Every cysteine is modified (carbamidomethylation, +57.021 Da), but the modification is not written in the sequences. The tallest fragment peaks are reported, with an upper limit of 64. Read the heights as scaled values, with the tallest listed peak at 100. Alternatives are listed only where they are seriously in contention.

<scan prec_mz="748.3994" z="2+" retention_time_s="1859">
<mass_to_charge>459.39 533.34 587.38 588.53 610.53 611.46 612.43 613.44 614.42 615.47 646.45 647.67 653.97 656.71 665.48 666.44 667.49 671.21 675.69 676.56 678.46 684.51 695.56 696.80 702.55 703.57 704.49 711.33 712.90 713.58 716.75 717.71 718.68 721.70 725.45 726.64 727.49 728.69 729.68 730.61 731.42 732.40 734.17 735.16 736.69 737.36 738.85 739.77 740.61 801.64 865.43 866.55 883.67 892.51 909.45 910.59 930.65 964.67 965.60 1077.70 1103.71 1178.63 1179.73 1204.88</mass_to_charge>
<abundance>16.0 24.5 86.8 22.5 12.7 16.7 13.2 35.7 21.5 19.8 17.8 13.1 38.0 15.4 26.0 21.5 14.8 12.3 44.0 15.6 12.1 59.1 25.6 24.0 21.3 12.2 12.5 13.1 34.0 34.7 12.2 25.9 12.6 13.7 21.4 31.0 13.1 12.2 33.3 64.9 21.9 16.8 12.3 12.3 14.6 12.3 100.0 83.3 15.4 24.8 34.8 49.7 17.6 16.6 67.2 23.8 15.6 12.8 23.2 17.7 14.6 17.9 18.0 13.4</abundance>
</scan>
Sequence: unknown
Measured neutral mass: 1494.784 Da

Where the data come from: The sample was obtained from Bacillus subtilis subsp. subtilis str. 168. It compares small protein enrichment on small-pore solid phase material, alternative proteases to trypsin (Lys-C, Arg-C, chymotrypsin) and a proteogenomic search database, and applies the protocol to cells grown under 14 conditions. Sample conditions: strain: 168 trp+; material: cells (intracellular proteins); extract: Lys-C digest; method: LTQ Orbitrap Elite, CID. Digest: trypsin. The peptide ions were fragmented by CID. Fragment masses are of low resolution, good to about 0.5 m/z.